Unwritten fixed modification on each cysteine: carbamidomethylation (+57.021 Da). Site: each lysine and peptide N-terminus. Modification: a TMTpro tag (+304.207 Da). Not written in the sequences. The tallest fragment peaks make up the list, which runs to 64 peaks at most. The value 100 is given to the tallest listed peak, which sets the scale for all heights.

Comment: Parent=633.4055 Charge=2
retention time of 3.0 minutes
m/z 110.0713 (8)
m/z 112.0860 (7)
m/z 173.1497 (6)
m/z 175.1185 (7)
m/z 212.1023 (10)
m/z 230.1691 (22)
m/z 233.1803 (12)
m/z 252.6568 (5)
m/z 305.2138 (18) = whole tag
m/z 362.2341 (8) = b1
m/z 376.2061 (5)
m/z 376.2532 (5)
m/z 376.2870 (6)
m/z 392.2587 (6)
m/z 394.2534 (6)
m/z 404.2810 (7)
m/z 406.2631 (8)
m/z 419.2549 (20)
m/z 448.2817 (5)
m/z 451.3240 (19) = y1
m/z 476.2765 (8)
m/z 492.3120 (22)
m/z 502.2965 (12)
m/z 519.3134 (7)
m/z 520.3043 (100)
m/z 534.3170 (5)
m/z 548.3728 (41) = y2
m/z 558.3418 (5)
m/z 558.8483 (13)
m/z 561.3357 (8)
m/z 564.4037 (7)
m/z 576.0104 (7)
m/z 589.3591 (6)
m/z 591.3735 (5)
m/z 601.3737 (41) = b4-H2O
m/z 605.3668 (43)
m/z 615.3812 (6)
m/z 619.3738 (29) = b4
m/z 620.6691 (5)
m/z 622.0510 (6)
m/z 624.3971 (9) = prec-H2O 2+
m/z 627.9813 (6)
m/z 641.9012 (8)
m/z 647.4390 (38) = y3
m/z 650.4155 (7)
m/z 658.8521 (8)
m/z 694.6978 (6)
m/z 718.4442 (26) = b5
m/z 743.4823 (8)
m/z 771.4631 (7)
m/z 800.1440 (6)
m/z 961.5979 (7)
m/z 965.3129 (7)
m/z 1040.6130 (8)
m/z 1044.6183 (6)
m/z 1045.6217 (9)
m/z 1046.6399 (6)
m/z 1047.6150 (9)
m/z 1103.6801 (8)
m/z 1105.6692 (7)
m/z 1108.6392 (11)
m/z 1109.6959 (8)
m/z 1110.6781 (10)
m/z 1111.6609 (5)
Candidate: GSLGVPK, 85%
Monoisotopic mass: 1264.8000 Da; Mass error: -2.8 ppm; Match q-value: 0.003; Protein: Zinc finger FYVE domain-containing protein 26 (ZFYVE26, Q68DK2); Residues: 633-639; Order taken from the database: S2-G4

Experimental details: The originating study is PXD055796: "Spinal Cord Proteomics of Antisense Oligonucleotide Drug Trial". The specimen is from Homo sapiens. Recorded for this sample: run type: fraction series; material: spinal cord tissue; extract: high-pH reversed-phase peptide fraction; fraction: 05. Digestion: trypsin. Recorded with HCD fragmentation (instrument: Orbitrap Astral).